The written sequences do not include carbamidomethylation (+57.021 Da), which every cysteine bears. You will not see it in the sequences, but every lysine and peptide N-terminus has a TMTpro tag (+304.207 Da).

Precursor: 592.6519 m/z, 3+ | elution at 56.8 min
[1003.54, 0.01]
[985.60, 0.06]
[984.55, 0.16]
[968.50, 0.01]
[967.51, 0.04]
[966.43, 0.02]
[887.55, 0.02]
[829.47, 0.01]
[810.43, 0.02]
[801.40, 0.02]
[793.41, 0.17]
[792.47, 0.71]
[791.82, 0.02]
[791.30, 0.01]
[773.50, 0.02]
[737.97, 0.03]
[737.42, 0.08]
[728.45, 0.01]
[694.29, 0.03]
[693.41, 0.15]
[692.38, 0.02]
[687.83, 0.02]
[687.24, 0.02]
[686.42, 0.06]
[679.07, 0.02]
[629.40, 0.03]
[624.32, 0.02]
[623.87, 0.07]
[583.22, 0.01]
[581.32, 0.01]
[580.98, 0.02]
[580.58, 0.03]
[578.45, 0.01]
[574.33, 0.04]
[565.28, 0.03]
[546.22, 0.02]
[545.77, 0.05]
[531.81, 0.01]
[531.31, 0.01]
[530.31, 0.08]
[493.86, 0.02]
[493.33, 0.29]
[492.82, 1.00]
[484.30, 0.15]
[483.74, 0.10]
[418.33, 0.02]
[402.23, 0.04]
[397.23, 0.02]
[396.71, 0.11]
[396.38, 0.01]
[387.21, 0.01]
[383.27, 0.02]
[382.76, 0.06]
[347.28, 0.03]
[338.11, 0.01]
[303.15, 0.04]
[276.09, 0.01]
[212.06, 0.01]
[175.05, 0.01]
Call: ICDVPNSGVQVQR, secure
Mods: only the fixed ones
Elemental formula: C68[13C]7H127N21[15N]2O24S
Precursor mass error: +1.0 ppm
Intensity explained: 74%
Protein match: Inositol-1-phosphate synthase (KY5_4044, A0A291QBR0)
Protein positions: 81-93
Protein's organism: Streptomyces formicae
Order taken from the database: C2-D3, Q12-R13
Annotation:
- 303.15: y2 +QR
- 402.23: y3 +V
- 530.31: y4 +Q
- 629.40: y5 +V
- 686.42: y6 +G
- 773.50: y7 +S
- 887.55: y8 +N
- 984.55: y9 +P
- 492.82: y9 2+
- 418.33: b1 +I
- 693.41: b3 +CD
- 792.47: b4 +V
- 396.71: b4 2+
- 545.77: b7 2+ +PNS
- 574.33: b8 2+ +G
- 623.87: b9 2+ +V
- 737.42: b11 2+ +QV
- 967.51: y9-NH3
- 483.74: y9-H2O 2+
- 565.28: b8-H2O 2+
- 531.31: y4 isotope
- 687.24: y6 isotope
- 694.29: b3 isotope
- 793.41: b4 isotope
- 968.50: y9-NH3 isotope

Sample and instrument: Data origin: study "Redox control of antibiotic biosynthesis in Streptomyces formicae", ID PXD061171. The sample comes from Streptomyces formicae. Conditions of this sample: material: whole-cell biomass; medium: SFM agar; time: 5 days growth. Proteolysis was carried out with trypsin. Instrument and fragmentation method: Orbitrap Eclipse, CID. The fragment scans are low resolution (about ±0.5 m/z).